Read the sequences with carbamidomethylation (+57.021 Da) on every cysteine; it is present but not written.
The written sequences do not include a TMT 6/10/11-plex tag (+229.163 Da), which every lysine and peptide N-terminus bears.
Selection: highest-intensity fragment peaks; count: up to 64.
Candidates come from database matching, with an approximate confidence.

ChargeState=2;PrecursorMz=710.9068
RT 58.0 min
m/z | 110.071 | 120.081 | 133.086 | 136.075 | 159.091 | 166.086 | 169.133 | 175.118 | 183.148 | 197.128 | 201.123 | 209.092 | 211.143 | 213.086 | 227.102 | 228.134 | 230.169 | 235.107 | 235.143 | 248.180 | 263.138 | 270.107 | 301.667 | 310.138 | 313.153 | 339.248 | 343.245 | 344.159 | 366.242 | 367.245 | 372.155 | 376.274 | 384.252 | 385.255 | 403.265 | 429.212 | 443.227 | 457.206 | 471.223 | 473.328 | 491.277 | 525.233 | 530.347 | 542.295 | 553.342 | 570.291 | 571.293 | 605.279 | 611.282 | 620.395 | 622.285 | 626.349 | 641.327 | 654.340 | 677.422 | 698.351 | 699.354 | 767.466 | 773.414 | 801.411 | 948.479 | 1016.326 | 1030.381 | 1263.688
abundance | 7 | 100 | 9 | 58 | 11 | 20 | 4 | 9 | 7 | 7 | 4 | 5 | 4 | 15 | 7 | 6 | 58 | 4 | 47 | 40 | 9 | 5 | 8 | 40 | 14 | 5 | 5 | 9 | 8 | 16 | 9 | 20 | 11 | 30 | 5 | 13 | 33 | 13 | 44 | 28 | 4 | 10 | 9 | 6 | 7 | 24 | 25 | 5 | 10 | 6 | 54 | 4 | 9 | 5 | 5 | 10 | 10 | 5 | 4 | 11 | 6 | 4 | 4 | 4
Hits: {"GGFYFFPK": "confident"}
Modifications: only the fixed ones
Monoisotopic mass: 1419.7957 Da
Precursor error: +2.4 ppm
Backbone bonds with an ion: 5 of 7
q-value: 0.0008
Measured neutral mass: 1419.799 Da
What each peak is: imm F 120.081; intact tag 230.169; imm Y 136.075; y(2) 473.328; y(1) 376.274; b(5) 801.411; b(6) 948.479; y(3) 620.395; b(4) 654.340; FYFF internal 605.279; y(4) 767.466; a(5) 773.414; a(4) 626.349; b(3) 491.277

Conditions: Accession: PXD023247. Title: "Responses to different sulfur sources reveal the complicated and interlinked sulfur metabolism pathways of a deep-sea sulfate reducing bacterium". The sample analysed here came from Oceanidesulfovibrio marinus. The sample: run type: fraction series; strain: CS1; material: cells. Proteins were proteolysed with trypsin. Spectra were acquired by HCD fragmentation; the instrument was Q Exactive Plus.